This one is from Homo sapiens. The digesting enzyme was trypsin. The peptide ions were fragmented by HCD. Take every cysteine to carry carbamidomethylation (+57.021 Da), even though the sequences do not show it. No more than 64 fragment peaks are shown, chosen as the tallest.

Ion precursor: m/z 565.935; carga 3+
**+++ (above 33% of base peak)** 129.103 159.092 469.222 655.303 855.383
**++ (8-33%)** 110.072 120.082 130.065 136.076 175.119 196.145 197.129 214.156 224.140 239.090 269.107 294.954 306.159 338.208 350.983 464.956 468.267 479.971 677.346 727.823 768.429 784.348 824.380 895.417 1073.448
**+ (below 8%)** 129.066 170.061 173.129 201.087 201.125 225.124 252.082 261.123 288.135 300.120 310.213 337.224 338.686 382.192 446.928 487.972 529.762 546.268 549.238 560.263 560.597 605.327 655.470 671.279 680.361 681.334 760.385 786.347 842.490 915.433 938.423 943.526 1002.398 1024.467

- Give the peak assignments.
  imm. H 110.072 | imm. Y 136.076 | imm. W 159.092 | y1 175.119 | internal-AE 201.087 | a2 214.156 | b2-H2O 224.140 | b2-NH3 225.124 | internal-MH 269.107 | y2 306.159 | b3-H2O 337.224 | b3-NH3 338.208 | b6-H2O^2 338.686 | internal-IMH 382.192 | b4-H2O 468.267 | y3 469.222 | b5-H2O 605.327 | y4 655.303 | y10^2 671.279 | b6-NH3 677.346 | y11^2 727.823 | y5 784.348 | b7-NH3 824.380 | y6 855.383 | b8-NH3 895.417 | y7-CH4SO 938.423 | b9-NH3 1024.467 | y8 1073.448

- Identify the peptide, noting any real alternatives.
  QLIMHAM(ox)AEWYMR
How sure: secure

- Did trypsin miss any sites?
  Zero.

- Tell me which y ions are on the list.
  y1, y2, y3, y4, y5, y6, y8, y10 and y11.

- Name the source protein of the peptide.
  CCR4-NOT transcription complex subunit 1 (CNOT1, A5YKK6), residues 536 to 548.